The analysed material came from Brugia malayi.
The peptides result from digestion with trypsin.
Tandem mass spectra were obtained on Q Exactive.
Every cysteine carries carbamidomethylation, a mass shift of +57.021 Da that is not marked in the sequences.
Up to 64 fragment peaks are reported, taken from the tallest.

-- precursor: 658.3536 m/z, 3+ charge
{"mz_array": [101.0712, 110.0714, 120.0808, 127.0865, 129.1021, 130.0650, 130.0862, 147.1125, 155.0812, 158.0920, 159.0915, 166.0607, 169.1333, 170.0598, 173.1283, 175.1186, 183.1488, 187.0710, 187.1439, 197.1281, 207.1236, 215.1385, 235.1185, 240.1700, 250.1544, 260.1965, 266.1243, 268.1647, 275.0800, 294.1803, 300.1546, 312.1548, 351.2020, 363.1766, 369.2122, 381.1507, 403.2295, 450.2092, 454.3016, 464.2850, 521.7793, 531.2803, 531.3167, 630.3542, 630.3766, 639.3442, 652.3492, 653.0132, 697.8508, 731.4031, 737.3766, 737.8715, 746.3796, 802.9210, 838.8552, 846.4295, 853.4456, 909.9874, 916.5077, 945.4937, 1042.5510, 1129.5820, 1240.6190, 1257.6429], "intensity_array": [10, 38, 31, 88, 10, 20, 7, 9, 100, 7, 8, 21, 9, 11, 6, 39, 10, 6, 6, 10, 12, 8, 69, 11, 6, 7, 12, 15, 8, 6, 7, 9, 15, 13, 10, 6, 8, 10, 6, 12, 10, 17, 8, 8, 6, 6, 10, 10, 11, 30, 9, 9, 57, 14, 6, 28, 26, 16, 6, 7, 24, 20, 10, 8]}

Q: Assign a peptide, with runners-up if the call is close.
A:
#1 GPLTIPHQSPVDTVQLDR (prob. 99%)

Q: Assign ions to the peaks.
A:
101.07: immonium Q
110.07: immonium H
127.09: a2
155.08: b2
158.09: y1-NH3
169.13: internal-PV-CO
175.12: y1
187.14: internal-LT-CO
197.13: internal-PV
207.12: internal-PH-CO
215.14: internal-LT
235.12: internal-PH
240.17: a3
250.15: b3-H2O
266.12: internal-HQ
268.16: b3
312.15: internal-PVD
351.20: b4-H2O
363.18: internal-PHQ
369.21: b4
403.23: y3
450.21: internal-PHQS
464.29: b5-H2O
521.78: y9 2+
630.35: y5
639.34: y17 3+
652.35: p-H2O 3+
697.85: y12 2+
731.40: y6
737.38: y13-H2O 2+
737.87: y13-NH3 2+
746.38: y13 2+
802.92: y14 2+
846.43: y7
853.45: y15 2+
909.99: y16 2+
945.49: y8
1042.55: y9
1129.58: y10
1240.62: y11-NH3
1257.64: y11